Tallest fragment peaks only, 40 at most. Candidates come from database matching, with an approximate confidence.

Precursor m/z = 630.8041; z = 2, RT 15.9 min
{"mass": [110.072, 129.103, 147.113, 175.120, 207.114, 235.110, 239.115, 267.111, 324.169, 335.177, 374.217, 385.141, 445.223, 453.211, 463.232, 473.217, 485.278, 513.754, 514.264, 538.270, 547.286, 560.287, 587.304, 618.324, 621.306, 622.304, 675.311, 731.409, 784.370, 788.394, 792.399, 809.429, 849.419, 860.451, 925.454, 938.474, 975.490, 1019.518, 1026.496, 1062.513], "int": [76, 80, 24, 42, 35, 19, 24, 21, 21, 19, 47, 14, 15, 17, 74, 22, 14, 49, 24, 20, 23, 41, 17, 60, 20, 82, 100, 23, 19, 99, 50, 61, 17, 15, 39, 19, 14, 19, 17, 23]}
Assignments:
mz,ion
175.12,y1 +R
374.22,y4 +GAA
560.29,y6 +AD
675.31,y7 +D
788.39,y8 +L
925.45,y9 +H
463.23,y9^2
1026.50,y10 +T
513.75,y10^2
235.11,b2 +SF
473.22,b4 +TH
207.11,a2
445.22,a4
239.12,internal-TH
110.07,imm(H)
Matches:
1. SFTHLDADGAAR: confident
Mods: none; Intensity explained: 49%; Bonds covered: 7 of 11

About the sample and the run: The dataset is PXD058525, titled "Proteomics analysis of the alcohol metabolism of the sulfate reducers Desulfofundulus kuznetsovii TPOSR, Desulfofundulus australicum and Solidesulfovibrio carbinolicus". Conditions of this sample: material: cells; genotype: wild type; treatment: electron donor: ethanol; dose: 20 mM; medium: sulfate basal medium with cobalt and vitamin B12; time: mid-exponential phase. Protein digestion was performed with trypsin. These are HCD spectra acquired on Orbitrap Exploris 480.